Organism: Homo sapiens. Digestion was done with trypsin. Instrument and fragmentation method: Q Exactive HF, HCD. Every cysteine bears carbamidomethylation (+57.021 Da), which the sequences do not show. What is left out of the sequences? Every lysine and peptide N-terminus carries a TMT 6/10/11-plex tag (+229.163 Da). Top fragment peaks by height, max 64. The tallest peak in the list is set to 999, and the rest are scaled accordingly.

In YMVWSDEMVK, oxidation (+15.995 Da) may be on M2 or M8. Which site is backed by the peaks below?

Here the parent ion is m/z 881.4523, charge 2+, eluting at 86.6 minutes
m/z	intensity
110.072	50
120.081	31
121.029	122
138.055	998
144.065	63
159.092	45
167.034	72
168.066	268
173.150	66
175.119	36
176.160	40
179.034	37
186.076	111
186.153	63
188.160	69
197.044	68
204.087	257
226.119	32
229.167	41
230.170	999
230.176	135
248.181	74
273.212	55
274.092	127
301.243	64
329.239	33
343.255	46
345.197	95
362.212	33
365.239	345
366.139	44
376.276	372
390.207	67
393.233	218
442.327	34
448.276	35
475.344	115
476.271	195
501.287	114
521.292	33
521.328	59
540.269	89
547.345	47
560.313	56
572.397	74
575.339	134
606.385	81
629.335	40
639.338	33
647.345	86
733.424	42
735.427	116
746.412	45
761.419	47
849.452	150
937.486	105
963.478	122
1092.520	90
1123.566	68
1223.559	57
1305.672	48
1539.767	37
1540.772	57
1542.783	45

Ion evidence (b2 at 540.269, y4 at 735.427 and y6 at 937.486) fits M2, not M8. M2 carries the modification: YM(+15.99)VWSDEMVK.

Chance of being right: 99%
Fragment matches: 159.092 imm W, 230.170 cleaved tag, 365.239 a1, 376.276 y1, 393.233 b1, 475.344 y2, 476.271 b2-CH4SO, 540.269 b2, 575.339 b3-CH4SO, 606.385 y3, 639.338 b3, 735.427 y4, 761.419 b4-CH4SO, 849.452 precursor-CH4SO++, 937.486 y6, 963.478 b6-CH4SO, 1092.520 b7-CH4SO, 1123.566 y7, 1223.559 b8-CH4SO, 1305.672 y9-CH4SO